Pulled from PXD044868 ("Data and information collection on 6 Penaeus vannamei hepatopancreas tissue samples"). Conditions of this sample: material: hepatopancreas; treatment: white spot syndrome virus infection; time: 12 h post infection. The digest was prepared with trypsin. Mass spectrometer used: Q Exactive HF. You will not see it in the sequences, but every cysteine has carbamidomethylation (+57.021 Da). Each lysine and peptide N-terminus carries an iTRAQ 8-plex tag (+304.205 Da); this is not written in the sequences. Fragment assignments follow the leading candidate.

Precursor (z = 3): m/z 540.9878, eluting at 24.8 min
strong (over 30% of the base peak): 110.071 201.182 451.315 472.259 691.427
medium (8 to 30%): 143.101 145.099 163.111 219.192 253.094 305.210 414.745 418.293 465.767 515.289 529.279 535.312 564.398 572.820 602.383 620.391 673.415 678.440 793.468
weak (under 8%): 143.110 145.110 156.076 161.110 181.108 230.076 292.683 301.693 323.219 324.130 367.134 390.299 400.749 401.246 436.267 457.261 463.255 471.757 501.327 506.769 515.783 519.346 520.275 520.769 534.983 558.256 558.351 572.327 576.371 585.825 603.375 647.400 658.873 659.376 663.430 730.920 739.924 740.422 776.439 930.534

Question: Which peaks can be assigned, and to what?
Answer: 110.071 [H immonium], 230.076 [int DN], 253.094 [int HD], 305.210 [whole tag], 324.130 [int AHD], 367.134 [int HDN], 390.299 [a1], 414.745 [b5(2+)], 418.293 [b1], 451.315 [y1], 457.261 [y5-17(2+)], 463.255 [b6-18(2+)], 465.767 [y5(2+)], 472.259 [b6(2+)], 501.327 [b2-18], 519.346 [b2], 520.275 [b7-18(2+)], 520.769 [b7-17(2+)], 529.279 [b7(2+)], 534.983 [p-18(3+)], 535.312 [p-17(3+)], 564.398 [y2], 585.825 [b8(2+)], 602.383 [b3-18], 620.391 [b3], 663.430 [a4], 673.415 [b4-18], 678.440 [y3], 691.427 [b4], 776.439 [y4-17], 793.468 [y4], 930.534 [y5]

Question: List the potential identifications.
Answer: ITTAHDNLK
Chance of being right: 99%

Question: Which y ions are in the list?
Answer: y1, y2, y3, y4 and y5.